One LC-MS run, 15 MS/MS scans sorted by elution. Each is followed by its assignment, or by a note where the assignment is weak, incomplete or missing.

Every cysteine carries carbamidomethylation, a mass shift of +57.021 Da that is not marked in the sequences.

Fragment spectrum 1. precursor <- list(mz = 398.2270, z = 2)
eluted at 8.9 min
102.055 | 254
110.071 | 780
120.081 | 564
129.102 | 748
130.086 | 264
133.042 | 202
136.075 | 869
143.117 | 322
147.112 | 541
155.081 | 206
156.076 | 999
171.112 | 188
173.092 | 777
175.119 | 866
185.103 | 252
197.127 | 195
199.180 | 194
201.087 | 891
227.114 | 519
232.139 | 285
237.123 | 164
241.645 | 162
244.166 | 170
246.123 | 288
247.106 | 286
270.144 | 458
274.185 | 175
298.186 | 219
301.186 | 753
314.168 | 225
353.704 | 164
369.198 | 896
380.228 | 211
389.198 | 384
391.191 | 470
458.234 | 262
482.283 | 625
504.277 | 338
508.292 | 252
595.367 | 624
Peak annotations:
- 175.12: y1 +R
- 232.14: y2 +G
- 369.20: y3 +H
- 482.28: y4 +I
- 241.65: y4++
- 595.37: y5 +L
- 298.19: y5++
- 201.09: b2 +AE
- 314.17: b3 +L
- 353.70: y6-H2O++
- 173.09: a2
- 102.06: imm. E
- 110.07: imm. H
Suggested sequence: AELIHGR
ID confidence: near certain
Lower-ranked matches: none
PTMs: none
Explained intensity: 40%
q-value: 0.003
Neutral mass: 794.439 Da
Termini: one end was not made by the enzyme

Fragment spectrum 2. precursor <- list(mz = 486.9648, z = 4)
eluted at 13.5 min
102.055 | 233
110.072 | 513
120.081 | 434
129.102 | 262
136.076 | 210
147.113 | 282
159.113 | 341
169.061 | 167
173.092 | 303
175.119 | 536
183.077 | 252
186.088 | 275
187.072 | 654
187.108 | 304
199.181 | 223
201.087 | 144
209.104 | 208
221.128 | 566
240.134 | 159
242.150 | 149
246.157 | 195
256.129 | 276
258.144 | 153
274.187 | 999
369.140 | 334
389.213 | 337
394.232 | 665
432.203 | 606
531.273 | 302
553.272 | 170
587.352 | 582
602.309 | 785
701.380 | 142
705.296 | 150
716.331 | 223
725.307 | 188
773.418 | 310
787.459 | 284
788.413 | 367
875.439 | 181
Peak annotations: nothing assigned
Suggested sequence: no peptide assigned
Neutral mass: 1943.830 Da

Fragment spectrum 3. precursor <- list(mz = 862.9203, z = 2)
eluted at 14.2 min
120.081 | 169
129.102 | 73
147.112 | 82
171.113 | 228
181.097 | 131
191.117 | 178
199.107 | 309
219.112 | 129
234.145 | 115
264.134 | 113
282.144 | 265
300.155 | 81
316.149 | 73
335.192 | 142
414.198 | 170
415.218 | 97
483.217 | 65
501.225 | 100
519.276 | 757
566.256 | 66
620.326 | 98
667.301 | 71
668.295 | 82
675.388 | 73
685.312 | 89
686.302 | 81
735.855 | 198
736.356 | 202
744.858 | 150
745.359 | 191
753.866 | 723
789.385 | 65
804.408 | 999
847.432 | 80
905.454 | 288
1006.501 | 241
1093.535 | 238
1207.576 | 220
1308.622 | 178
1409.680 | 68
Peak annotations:
- 147.11: y1 +K
- 234.15: y2 +S
- 335.19: y3 +T
- 519.28: y5 +PS
- 620.33: y6 +T
- 804.41: y8 +PS
- 905.45: y9 +T
- 1006.50: y10 +T
- 1093.54: y11 +S
- 1207.58: y12 +N
- 1308.62: y13 +T
- 1409.68: y14 +T
- 753.87: y15++ +P
- 789.39: y16++ +A
- 219.11: b2 +FA
- 129.10: y1-H2O
- 744.86: y15-H2O++
- 745.36: y15-NH3++
- 191.12: a2
- 171.11: int. PT-CO
- 181.10: int. PT-H2O
- 199.11: int. PT
- 282.14: int. PTT-H2O
- 300.16: int. PTT
- 414.20: int. PTTN
- 501.23: int. PTTNS
- 120.08: imm. F
Suggested sequence: FAPTTNSTTPSTPSTSK
ID confidence: near certain
Lower-ranked matches: none
PTMs: none
Explained intensity: 83%
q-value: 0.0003
Neutral mass: 1723.826 Da
Termini: one end was not made by the enzyme

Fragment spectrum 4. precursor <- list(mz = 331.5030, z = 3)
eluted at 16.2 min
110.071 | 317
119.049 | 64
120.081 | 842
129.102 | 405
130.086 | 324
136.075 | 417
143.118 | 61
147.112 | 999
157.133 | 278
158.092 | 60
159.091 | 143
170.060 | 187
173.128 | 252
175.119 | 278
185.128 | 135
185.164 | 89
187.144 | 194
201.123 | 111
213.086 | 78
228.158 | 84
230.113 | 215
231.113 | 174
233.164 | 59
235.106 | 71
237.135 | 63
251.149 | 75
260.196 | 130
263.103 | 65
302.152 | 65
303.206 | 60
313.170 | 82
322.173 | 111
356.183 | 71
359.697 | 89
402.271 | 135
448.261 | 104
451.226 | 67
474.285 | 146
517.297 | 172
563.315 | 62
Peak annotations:
- 230.11: y2 +PN
- 302.15: y5++ +HVH
- 213.09: y2-NH3
- 110.07: imm. H
- 120.08: imm. F
Suggested sequence: EFIHVHPN
ID confidence: long shot
Lower-ranked matches: TVDNSESIK, long shot
Different peptides fit this precursor.
Neutral mass: 991.487 Da

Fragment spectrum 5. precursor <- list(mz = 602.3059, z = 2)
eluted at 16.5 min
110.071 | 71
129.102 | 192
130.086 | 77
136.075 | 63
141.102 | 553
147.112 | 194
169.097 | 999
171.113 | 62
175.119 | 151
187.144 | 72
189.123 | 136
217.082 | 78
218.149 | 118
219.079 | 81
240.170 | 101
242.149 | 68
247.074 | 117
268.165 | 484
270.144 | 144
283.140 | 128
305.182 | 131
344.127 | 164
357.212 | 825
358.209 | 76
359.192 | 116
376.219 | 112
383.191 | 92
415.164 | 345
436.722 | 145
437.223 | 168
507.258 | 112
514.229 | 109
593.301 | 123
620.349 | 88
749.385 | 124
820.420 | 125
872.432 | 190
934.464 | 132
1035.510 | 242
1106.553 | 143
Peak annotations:
- 147.11: y1 +K
- 218.15: y2 +A
- 305.18: y3 +S
- 376.22: y4 +A
- 507.26: y5 +M
- 620.35: y6 +L
- 749.39: y7 +E
- 820.42: y8 +A
- 934.46: y9 +N
- 1035.51: y10 +T
- 1106.55: y11 +A
- 169.10: b2 +PA
- 270.14: b3 +T
- 129.10: y1-H2O
- 130.09: y1-NH3
- 358.21: y4-H2O
- 359.19: y4-NH3
- 141.10: a2
- 242.15: a3
- 593.30: p-H2O++
Suggested sequence: PATNAELMASAK
ID confidence: near certain
Lower-ranked matches: none
PTMs: none
Explained intensity: 52%
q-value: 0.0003
Neutral mass: 1202.597 Da

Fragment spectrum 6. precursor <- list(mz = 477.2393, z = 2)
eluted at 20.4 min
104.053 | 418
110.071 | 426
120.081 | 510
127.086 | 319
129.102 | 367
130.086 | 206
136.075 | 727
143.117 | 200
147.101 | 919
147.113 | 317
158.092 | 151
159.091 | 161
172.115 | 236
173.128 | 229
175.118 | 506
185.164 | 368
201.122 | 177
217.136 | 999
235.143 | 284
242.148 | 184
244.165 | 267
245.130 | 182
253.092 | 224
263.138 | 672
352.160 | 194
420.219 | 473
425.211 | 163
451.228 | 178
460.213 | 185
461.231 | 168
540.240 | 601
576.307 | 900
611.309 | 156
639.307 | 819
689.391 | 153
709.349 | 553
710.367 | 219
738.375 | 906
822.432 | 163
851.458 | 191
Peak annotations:
- 147.11: y1 +K
- 461.23: y4 +EGQ
- 709.35: y6 +TF
- 822.43: y7 +L
- 245.13: b2 +ML
- 129.10: y1-H2O
- 130.09: y1-NH3
- 217.14: a2
- 104.05: imm. M
- 120.08: imm. F
Suggested sequence: MLTFEGQK
ID confidence: likely
Lower-ranked matches: none
Neutral mass: 952.464 Da

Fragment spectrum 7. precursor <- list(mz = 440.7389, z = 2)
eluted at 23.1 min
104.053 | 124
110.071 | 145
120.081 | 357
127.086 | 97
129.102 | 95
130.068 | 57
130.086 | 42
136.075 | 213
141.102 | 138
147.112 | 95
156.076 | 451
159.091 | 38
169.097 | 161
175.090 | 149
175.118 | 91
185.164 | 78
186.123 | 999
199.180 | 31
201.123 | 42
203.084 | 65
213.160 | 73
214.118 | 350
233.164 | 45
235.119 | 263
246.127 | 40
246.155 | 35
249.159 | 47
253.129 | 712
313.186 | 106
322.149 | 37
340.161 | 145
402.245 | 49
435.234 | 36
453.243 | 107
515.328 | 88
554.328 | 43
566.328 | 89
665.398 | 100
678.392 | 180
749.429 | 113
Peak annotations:
- 175.12: y1 +R
- 402.25: y3 +QV
- 515.33: y4 +L
- 678.39: y5 +Y
- 749.43: y6 +A
- 203.08: b2 +MA
- 175.09: a2
- 104.05: imm. M
- 136.08: imm. Y
Suggested sequence: MAYLQVR
ID confidence: very likely
Lower-ranked matches: none
PTMs: none
Explained intensity: 18%
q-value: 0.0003
Neutral mass: 879.463 Da
Termini: one end was not made by the enzyme

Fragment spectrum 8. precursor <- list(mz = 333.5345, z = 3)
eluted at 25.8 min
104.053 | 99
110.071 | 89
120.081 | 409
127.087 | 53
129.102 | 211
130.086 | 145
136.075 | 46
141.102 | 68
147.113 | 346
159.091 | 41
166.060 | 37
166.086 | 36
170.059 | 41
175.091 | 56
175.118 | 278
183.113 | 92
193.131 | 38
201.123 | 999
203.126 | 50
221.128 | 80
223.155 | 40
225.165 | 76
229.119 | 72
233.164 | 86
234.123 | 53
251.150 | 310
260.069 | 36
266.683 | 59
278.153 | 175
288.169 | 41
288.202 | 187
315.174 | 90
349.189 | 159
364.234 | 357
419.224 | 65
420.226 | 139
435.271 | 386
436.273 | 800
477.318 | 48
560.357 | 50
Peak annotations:
- 147.11: y1 +K
- 278.15: y2 +M
- 349.19: y3 +A
- 420.23: y4 +A
- 251.15: b2 +LH
- 364.23: b3 +L
- 477.32: b4 +L
- 129.10: y1-H2O
- 130.09: y1-NH3
- 560.36: b5-H2O
- 223.16: a2
- 104.05: imm. M
- 110.07: imm. H
Suggested sequence: LHLLTAAMK via the M+1 peak
ID confidence: near certain
Lower-ranked matches: none
PTMs: none
Explained intensity: 34%
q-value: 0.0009
Neutral mass: 997.582 Da (M+1 peak)

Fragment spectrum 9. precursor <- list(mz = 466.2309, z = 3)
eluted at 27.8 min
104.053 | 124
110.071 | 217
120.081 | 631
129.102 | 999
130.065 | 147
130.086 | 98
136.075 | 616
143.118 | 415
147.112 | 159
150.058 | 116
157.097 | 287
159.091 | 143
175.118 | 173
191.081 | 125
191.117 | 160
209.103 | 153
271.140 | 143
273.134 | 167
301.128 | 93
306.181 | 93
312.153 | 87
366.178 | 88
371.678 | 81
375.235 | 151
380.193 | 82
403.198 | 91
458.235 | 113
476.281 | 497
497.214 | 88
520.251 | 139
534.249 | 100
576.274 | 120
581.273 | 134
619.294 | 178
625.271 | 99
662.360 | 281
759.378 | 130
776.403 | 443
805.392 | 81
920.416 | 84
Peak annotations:
- 147.11: y1 +K
- 576.27: y4 +WNE
- 366.18: b3 +HID
- 497.21: b4 +M
- 625.27: b6 +AG
- 129.10: y1-H2O
- 130.09: y1-NH3
- 130.07: y2-NH3++
- 104.05: imm. M
- 110.07: imm. H
- 159.09: imm. W
Suggested sequence: HIDMAGPVWNEK
ID confidence: likely
Lower-ranked matches: none
Neutral mass: 1395.671 Da

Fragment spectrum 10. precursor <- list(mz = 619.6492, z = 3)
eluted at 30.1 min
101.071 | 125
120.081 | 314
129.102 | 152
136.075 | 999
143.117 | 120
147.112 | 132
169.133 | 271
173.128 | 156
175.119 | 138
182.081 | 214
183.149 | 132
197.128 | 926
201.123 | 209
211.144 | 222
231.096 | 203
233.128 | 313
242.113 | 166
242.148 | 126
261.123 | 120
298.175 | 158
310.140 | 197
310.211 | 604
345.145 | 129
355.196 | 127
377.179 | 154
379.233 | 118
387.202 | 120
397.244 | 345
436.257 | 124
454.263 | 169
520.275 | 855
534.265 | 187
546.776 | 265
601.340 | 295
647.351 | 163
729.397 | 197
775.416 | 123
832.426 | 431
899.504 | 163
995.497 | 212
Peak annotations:
- 175.12: y1 +R
- 601.34: y5
- 729.40: y6 +Q
- 899.50: y8 +GL
- 101.07: imm. Q
Suggested sequence: VDGGSNAENLGLQNIQAR via the M+1 peak
ID confidence: toss-up
Lower-ranked matches: none
Neutral mass: 1855.926 Da (M+1 peak)

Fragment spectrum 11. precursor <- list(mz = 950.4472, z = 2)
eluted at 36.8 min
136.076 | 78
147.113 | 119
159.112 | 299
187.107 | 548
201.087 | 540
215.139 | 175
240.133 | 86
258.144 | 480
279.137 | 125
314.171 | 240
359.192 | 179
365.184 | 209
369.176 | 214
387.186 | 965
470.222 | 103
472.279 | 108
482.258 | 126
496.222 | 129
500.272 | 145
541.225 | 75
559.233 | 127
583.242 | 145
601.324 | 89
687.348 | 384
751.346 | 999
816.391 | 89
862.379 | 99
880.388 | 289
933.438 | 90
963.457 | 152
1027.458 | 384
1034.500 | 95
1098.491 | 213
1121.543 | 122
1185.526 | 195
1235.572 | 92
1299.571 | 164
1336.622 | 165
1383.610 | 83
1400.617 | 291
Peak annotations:
- 147.11: y1 +K
- 365.18: y3 +M[Oxidation]A
- 496.22: y4 +M
- 751.35: y7 +PAS
- 880.39: y8 +E
- 1027.46: y9 +F
- 1098.49: y10 +A
- 1185.53: y11 +S
- 1299.57: y12 +N
- 1400.62: y13 +T
- 187.11: b2 +SV
- 258.14: b3 +A
- 387.19: b4 +E
- 500.27: b5 +I
- 601.32: b6 +T
- 687.35: y7-CH4SO
- 816.39: y8-CH4SO
- 862.38: y8-H2O
- 963.46: y9-CH4SO
- 1034.50: y10-CH4SO
- 1235.57: y12-CH4SO
- 1336.62: y13-CH4SO
- 240.13: b3-H2O
- 369.18: b4-H2O
- 482.26: b5-H2O
- 159.11: a2
- 359.19: a4
- 472.28: a5
- 201.09: int. AE
- 215.14: int. IT
- 314.17: int. AEI
Suggested sequence: SVAEITNSAFEPASMM[Oxidation]AK
ID confidence: very likely
Lower-ranked matches: SVAEITNSAFEPASM[Oxidation]MAK, long shot
The site of the modification is ambiguous.
PTMs: oxidation on M16
Explained intensity: 90%
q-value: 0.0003
Neutral mass: 1898.880 Da
Termini: one end was not made by the enzyme

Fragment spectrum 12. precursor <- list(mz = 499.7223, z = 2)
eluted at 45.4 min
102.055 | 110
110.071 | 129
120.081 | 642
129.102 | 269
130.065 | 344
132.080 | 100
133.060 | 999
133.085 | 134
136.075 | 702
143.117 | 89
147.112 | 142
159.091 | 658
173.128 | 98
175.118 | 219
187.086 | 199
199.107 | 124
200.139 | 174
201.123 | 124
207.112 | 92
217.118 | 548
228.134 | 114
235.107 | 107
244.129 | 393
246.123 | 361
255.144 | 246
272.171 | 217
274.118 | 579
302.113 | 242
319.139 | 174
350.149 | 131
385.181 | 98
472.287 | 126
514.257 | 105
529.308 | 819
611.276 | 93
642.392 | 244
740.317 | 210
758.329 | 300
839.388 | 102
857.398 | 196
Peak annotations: nothing assigned
Suggested sequence: no reliable match
Neutral mass: 997.430 Da

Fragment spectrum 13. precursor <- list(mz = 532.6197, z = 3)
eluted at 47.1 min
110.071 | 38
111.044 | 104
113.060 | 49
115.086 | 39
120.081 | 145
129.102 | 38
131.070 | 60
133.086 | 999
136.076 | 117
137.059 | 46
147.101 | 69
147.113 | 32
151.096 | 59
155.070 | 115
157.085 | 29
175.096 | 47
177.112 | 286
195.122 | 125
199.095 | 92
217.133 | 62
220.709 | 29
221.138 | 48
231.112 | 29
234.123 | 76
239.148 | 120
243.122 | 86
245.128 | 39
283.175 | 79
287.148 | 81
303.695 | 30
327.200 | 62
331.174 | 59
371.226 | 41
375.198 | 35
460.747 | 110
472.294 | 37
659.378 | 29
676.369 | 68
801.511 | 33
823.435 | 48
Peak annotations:
- 147.11: y1 +K
- 823.44: y7
- 676.37: b6
- 460.75: b8++ +PF
- 129.10: y1-H2O
- 120.08: imm. F
- 136.08: imm. Y
Suggested sequence: LYEKAAPFLDIMGK
ID confidence: toss-up
Lower-ranked matches: none
Neutral mass: 1594.837 Da

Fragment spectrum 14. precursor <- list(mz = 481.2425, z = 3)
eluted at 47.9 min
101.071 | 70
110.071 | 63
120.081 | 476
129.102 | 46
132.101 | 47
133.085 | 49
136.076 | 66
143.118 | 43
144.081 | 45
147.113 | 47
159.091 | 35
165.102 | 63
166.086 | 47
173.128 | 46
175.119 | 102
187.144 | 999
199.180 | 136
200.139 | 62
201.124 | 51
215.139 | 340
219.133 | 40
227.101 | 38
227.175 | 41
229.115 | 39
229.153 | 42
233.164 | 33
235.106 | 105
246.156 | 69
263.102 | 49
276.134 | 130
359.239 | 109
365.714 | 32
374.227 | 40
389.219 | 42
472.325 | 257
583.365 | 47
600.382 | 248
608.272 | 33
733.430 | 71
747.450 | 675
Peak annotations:
- 132.10: y1 +L
- 219.13: y2 +S
- 608.27: y10++
- 227.18: b2 +IL
- 201.12: y2-H2O
- 199.18: a2
- 110.07: imm. H
- 120.08: imm. F
Suggested sequence: ILDFFSHHPESL
ID confidence: toss-up
Lower-ranked matches: none
Neutral mass: 1440.706 Da

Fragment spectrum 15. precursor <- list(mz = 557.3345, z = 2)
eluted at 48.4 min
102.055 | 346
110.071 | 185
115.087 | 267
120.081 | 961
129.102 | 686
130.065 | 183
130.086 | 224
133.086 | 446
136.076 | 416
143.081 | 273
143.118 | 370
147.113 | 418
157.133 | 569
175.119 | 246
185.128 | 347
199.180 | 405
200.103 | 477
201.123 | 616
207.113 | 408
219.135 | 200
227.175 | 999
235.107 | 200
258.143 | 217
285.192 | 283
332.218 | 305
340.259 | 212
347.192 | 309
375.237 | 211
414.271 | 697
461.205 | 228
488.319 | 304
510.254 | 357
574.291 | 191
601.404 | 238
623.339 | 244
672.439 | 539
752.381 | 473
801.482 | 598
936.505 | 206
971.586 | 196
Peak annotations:
- 175.12: y1 +R
- 375.24: y3 +SI
- 488.32: y4 +I
- 601.40: y5 +I
- 672.44: y6 +A
- 801.48: y7 +E
- 971.59: y9 +GL
- 143.08: b2 +AA
- 200.10: b3 +G
- 115.09: a2
- 102.06: imm. E
Suggested sequence: AAGLEAIISIR
ID confidence: near certain
Lower-ranked matches: none
PTMs: none
Explained intensity: 25%
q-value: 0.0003
Neutral mass: 1112.654 Da

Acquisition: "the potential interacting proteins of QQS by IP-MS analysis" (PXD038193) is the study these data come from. Biological source: Arabidopsis thaliana. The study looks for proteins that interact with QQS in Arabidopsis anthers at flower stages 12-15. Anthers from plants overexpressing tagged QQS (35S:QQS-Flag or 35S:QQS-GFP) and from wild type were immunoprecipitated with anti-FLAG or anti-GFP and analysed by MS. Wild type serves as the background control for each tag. The sample: material: anthers; time: flower stage 12-15; genotype: wild type; extract: anti-FLAG immunoprecipitation. Cleavage enzyme: trypsin. Mass spectrometer: LTQ. Fragmentation method: HCD.